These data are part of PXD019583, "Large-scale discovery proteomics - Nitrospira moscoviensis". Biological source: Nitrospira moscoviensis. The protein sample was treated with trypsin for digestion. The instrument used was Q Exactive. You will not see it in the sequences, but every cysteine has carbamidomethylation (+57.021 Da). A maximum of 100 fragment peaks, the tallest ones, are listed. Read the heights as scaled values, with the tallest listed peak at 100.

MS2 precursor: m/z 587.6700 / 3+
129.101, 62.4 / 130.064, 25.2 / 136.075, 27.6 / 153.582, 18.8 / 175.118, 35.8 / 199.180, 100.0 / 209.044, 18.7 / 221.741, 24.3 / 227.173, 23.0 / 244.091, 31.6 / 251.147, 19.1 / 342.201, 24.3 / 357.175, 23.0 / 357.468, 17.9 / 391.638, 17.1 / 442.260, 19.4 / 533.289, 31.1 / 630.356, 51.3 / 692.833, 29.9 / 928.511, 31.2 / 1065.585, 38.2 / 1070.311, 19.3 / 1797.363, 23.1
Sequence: LLDAGLLHANLPTVTGR, strong
Mods: none
Calculated mass: 1759.9945 Da
Error: -3.6 ppm
Matched intensity: 57%
Backbone bonds with an ion: 6 of 16
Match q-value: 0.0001
Protein: Dihydroxy-acid dehydratase (ilvD, A0A0K2GGT9)
Taxon: Nitrospira moscoviensis
Measured neutral mass: 1759.988 Da
Explained peaks: 175.12 y1, 199.18 a2, 227.17 b2, 244.09 int DAG, 251.15 int LH, 342.20 b3, 357.18 int LDAG, 533.29 y10++, 630.36 y6, 928.51 y9, 1065.59 y10